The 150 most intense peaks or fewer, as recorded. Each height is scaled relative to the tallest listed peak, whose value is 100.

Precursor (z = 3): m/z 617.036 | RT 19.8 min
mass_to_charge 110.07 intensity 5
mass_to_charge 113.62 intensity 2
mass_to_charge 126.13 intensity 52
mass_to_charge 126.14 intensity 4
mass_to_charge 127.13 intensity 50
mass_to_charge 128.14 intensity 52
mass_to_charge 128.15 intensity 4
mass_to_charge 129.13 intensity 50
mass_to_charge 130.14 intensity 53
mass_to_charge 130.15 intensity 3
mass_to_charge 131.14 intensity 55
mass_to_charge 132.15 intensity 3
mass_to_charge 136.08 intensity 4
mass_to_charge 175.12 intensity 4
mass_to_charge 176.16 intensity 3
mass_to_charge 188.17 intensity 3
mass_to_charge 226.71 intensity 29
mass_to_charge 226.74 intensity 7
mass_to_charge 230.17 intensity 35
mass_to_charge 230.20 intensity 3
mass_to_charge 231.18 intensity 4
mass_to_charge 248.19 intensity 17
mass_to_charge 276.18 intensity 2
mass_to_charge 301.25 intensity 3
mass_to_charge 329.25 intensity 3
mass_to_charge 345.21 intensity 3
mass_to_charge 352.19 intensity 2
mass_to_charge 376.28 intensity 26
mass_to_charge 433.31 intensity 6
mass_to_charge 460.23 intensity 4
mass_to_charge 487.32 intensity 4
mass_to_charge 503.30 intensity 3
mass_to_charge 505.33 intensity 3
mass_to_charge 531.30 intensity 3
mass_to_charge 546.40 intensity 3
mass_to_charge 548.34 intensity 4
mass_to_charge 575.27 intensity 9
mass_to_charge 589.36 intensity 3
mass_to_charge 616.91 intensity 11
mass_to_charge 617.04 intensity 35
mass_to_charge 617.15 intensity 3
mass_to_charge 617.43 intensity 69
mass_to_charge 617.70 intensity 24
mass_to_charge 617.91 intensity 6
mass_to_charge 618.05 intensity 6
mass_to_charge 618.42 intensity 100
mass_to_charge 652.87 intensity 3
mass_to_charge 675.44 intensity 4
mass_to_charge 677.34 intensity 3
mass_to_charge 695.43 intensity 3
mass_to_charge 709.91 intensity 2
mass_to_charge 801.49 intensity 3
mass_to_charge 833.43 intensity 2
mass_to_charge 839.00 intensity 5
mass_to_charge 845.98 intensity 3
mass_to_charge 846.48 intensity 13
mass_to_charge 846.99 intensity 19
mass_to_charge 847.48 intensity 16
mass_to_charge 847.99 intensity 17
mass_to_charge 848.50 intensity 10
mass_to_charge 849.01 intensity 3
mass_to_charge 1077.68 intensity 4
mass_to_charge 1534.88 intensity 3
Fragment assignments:
- y1, 376.28
- y2, 433.31
- y3, 546.40
- y4, 675.44
- y8^2, 695.43
- b1, 345.21
- b2, 460.23
- b3, 575.27
- precursor^3, 617.04
- intact tag, 230.17
- reporter ion, 126.13
- reporter ion, 127.13
- reporter ion, 128.14
- reporter ion, 129.13
- reporter ion, 130.14
- reporter ion, 131.14
- reporter ion 13C, 132.15
- intact tag 13C, 231.18
ID: [TMT6plex]-DDDELK[TMT6plex]EIGK[TMT6plex] [secure, 99%]
Monoisotopic mass: 1848.0449 Da
Matched intensity: 50%
Protein: Carboxyvinyl-carboxyphosphonate phosphorylmutase, chloroplastic (At1g77060, O49290)
Position in protein: 230-239
Species: Arabidopsis thaliana
Order taken from the database: E4-K6

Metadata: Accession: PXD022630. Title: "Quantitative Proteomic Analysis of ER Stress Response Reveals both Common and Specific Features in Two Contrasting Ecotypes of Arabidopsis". Biological source: Arabidopsis thaliana. Sample conditions: material: whole seedlings. For digestion, trypsin was used. The fragmentation method was HCD, and the measurements were made on Q Exactive.